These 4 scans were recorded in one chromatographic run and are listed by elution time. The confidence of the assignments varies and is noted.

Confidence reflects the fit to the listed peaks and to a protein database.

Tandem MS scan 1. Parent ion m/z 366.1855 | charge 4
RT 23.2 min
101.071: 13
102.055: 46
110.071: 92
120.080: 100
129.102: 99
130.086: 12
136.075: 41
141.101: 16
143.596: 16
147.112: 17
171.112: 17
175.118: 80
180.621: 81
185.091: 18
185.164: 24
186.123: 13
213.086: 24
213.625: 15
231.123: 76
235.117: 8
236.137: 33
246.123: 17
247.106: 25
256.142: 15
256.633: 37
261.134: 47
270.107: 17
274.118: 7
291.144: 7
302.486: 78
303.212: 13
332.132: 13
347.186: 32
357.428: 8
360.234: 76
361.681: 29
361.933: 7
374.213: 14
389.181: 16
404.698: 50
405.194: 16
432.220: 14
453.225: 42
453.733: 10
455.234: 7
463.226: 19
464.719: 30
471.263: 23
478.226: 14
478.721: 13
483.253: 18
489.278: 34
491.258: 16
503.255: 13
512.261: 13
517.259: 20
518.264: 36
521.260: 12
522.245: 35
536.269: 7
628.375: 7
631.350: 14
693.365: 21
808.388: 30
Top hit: QYKHPDGFEGKR [confident, 99%]
Molecular formula: C65H96N20O19
From protein: Flavin-containing monooxygenase 2 (FMO2, Q99518)
Explained peaks: 101.071: a1; 102.055: immonium E; 110.071: immonium H; 120.080: immonium F; 136.075: immonium Y; 143.596: y2-NH3^2; 175.118: y1; 180.621: y3^2; 185.091: internal PD-CO; 186.123: internal GK; 213.086: internal PD; 235.117: internal HP; 236.137: y4-H2O^2; 270.107: internal PDG; 274.118: b2-H2O; 302.486: y8^3; 303.212: y2; 347.186: y6^2; 360.234: y3; 361.681: precursor-H2O^4; 361.933: precursor-H2O^4+i; 404.698: y7^2; 453.225: y8^2; 471.263: y4-H2O; 478.226: b8-H2O^2; 489.278: y4; 693.365: y6; 808.388: y7

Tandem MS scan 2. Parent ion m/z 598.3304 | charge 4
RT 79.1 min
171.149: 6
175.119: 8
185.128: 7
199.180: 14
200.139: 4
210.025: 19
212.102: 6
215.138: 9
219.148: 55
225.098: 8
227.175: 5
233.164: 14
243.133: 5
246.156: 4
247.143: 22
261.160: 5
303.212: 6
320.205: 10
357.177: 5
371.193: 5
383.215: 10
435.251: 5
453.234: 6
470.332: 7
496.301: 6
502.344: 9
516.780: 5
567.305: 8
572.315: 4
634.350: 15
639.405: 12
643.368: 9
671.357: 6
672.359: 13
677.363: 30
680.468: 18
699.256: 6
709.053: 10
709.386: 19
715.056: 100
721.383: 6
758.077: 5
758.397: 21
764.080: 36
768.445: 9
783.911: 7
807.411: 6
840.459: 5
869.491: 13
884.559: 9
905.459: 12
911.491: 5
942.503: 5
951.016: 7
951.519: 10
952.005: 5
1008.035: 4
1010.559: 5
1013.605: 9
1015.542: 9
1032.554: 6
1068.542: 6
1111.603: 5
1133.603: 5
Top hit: VFLENVIRDAVTYTEHAKRK isolated at M+1 [probable, 90%]
Molecular formula: C107H173N31O31
From protein: Histone H4 (H4C1, P62805)
Explained peaks: 200.139: internal AK; 215.138: internal LE-CO; 219.148: a2; 233.164: internal FL-CO; 243.133: internal LE; 247.143: b2; 261.160: internal FL; 303.212: y2; 320.205: y5^2; 357.177: internal LEN; 435.251: y7^2; 502.344: y4; 516.780: y8^2; 567.305: y9^2; 634.350: y16^3; 639.405: y5; 677.363: y17^3; 715.056: y18^3; 764.080: y19^3; 768.445: y6; 869.491: y7; 942.503: y16-NH3^2; 951.016: y16^2; 951.519: y16^2+i; 1015.542: y17^2; 1032.554: y8; 1133.603: y9

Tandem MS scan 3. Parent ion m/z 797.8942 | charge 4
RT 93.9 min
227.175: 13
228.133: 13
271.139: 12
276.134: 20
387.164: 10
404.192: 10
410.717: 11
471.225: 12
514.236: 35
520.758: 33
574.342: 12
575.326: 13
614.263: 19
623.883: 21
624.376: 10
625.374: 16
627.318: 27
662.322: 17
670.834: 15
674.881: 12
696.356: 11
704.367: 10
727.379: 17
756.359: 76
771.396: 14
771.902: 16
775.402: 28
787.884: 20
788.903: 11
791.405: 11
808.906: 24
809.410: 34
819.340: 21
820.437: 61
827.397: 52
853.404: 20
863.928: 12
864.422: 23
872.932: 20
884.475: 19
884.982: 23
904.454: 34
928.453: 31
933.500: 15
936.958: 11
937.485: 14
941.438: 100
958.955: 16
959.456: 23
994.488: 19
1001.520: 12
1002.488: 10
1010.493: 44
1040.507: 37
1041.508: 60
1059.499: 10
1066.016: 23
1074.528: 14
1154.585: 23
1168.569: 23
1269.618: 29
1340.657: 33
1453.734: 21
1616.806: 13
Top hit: RQNDLEANVQFQQYLADLHEAETWIR isolated at M+1 [probable, 90%]
Molecular formula: C140H211N41O45
From protein: Spectrin alpha chain, erythrocytic 1 (SPTA1, P02549)
Explained peaks: 228.133: internal VQ; 276.134: internal QF; 404.192: internal QFQ; 471.225: b8^2; 514.236: b4; 520.758: b9^2; 575.326: y4; 627.318: b5; 662.322: y11-NH3^2; 670.834: y11^2; 704.367: y5; 727.379: y12^2; 756.359: b6; 775.402: y6; 808.906: y13^2; 809.410: y13^2+i; 827.397: b7; 863.928: y14-H2O^2; 864.422: y14-NH3^2; 872.932: y14^2; 904.454: y7; 928.453: y15-NH3^2; 936.958: y15^2; 941.438: b8; 1010.493: y16^2; 1040.507: b9; 1041.508: y8; 1066.016: y17-NH3^2; 1074.528: y17^2; 1154.585: y9; 1168.569: b10; 1269.618: y10; 1340.657: y11; 1453.734: y12; 1616.806: y13

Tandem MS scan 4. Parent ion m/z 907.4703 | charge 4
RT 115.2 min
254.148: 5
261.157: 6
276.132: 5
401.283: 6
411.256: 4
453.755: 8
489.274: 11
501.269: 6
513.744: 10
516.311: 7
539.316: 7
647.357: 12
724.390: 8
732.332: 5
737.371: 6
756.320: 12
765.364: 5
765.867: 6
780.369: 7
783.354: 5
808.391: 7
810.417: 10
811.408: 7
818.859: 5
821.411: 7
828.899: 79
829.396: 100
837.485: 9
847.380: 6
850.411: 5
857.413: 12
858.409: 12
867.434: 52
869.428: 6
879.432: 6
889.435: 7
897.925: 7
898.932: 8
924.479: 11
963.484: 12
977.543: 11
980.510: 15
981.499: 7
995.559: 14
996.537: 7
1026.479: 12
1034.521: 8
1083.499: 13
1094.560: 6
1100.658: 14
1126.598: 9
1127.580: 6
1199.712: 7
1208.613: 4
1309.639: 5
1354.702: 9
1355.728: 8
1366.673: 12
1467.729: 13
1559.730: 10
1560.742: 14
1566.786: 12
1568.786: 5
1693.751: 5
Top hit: SPLLQGGALSAMLDFFQ(deam)ALVVTGTNNLGYMDLLR [possible, 50%]; SPLLQGGALSAMLDFFQALVVTGTNNLGYMDLLR isolated at M+1 [possible, 45%]
Either deamidation, or the instrument picked a heavier isotope.
From protein: Cullin-associated NEDD8-dissociated protein 1 (CAND1, Q86VP6)
Explained peaks under the best match: 401.283: y3; 411.256: b4; 516.311: y4; 539.316: b5; 647.357: y5; 724.390: b8; 810.417: y6; 837.485: b9; 850.411: y7-NH3; 867.434: y7; 963.484: y8-NH3; 977.543: b11-H2O; 980.510: y8; 981.499: y18-NH3^2; 995.559: b11; 1094.560: y9; 1126.598: b12; 1208.613: y10; 1309.639: y11; 1354.702: b14; 1366.673: y12; 1467.729: y13; 1566.786: y14

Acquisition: The specimen is from Homo sapiens. Experimental condition: material: lung tissue; clinical group: adjacent non-malignant lung tissue; method: nanoLC-MS/MS, Q Exactive Plus, data-dependent, label-free. Enzyme: trypsin. Acquired with HCD fragmentation.